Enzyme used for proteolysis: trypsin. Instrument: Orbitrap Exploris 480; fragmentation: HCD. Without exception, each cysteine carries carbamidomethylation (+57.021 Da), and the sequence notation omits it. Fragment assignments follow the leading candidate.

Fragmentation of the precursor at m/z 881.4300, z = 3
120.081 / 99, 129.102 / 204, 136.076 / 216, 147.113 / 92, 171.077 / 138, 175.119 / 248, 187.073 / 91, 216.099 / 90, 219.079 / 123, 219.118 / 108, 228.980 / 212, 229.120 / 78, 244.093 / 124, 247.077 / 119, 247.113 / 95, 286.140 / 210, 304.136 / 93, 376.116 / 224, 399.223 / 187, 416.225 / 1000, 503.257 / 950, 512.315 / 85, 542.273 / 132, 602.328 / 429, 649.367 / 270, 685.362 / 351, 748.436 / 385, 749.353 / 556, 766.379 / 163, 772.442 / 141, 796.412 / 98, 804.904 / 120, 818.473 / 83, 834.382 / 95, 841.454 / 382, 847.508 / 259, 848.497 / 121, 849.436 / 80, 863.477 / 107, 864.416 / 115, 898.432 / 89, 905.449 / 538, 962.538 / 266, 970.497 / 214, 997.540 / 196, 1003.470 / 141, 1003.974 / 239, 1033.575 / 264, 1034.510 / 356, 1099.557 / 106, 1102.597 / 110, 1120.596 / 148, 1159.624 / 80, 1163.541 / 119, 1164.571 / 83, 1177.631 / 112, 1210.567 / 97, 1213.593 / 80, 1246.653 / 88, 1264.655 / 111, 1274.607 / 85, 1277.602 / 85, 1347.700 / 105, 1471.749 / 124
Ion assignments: 175.119 is y_1 +R, 416.225 is y_4 +PGS, 503.257 is y_5 +S, 602.328 is y_6 +V, 749.353 is y_7 +M(ox), 905.449 is y_9 +GV, 1034.510 is y_10 +E, 1163.541 is y_11 +E, 1277.602 is y_12 +N, 187.073 is b_2 +AD, 286.140 is b_3 +V, 399.223 is b_4 +L, 512.315 is b_5 +I, 649.367 is b_6 +H, 748.436 is b_7 +V, 847.508 is b_8 +V, 962.538 is b_9 +D, 1033.575 is b_10 +A, 1120.596 is b_11 +S, 1177.631 is b_12 +G, 1264.655 is b_13 +S, 804.904 is b_16 2+ +TNE, 685.362 is y_7-CH4SO, 841.454 is y_9-CH4SO, 970.497 is y_10-CH4SO, 1102.597 is b_11-H2O, 1159.624 is b_12-H2O, 1246.653 is b_13-H2O, 1347.700 is b_14-H2O, 216.099 is int TN, 219.118 is int VM(ox)-CO, 244.093 is int NE, 247.113 is int VM(ox), 304.136 is int GVM(ox)
Candidate sequences:
1. ADVLIHVVDASGSTNEEGVM(ox)VSPGSR 99%
Modified residues: oxidation on M20
Monoisotopic mass: 2641.2654 Da
Error: +1.1 ppm
Explained intensity: 69%
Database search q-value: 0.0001
Observed mass: 2641.268 Da